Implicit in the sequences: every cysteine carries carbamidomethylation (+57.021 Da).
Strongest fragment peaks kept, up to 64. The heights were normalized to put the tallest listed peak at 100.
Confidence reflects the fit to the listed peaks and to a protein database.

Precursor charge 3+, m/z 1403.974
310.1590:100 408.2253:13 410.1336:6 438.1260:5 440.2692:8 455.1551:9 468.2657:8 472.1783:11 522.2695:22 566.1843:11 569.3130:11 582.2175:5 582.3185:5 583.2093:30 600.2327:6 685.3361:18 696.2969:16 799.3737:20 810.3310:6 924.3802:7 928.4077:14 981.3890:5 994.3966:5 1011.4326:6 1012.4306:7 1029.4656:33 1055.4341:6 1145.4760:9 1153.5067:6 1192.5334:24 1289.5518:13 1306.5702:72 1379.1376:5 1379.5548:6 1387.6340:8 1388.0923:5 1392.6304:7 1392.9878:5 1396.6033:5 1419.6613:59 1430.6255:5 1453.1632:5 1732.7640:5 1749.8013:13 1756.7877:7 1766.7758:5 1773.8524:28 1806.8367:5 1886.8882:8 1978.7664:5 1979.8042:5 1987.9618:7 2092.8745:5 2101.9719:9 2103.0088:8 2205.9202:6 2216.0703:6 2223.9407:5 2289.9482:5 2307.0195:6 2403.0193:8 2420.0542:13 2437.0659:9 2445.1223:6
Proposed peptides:
1. QDNNQLNNSMENHNINDLNTLK[Biotin]INYTENYNFNK (90%)
Modified residues: biotinylation on K22; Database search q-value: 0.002; Measured neutral mass: 4208.900 Da
Interpreted peaks: y3+ = 408.2253, int(LK[Biotin]-CO) = 440.2692, b4-NH3+ = 455.1551, int(LK[Biotin]) = 468.2657, b4+ = 472.1783, y4+ = 522.2695, int(TLK[Biotin]) = 569.3130, b5-H2O+ = 582.2175, b5-NH3+ = 583.2093, b5+ = 600.2327, y5+ = 685.3361, b6-NH3+ = 696.2969, y6+ = 799.3737, b7-NH3+ = 810.3310, b8-NH3+ = 924.3802, y7+ = 928.4077, b9-NH3+ = 1011.4326, y8-NH3+ = 1012.4306, y8+ = 1029.4656, b20-H2O++ = 1153.5067, y9+ = 1192.5334, y10-NH3+ = 1289.5518, y10+ = 1306.5702, b22-NH3++ = 1387.6340, y11+ = 1419.6613, y22-NH3++ = 1453.1632, y12-NH3+ = 1756.7877, b15+ = 1766.7758, y12+ = 1773.8524, y13+ = 1886.8882, b17-NH3+ = 1978.7664, y14+ = 1987.9618, y15+ = 2101.9719, b19-NH3+ = 2205.9202, b21-NH3+ = 2420.0542, b21+ = 2437.0659

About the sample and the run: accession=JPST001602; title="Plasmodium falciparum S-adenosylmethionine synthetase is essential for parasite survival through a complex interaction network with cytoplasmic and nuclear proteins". The sample: organism: Plasmodium falciparum; strain: NF54; extract: streptavidin pull-down of biotinylated proteins; method: nanoLC-MS/MS Orbitrap Exploris 480 DDA positive mode. Digestion enzyme: trypsin. Fragmentation technique: HCD.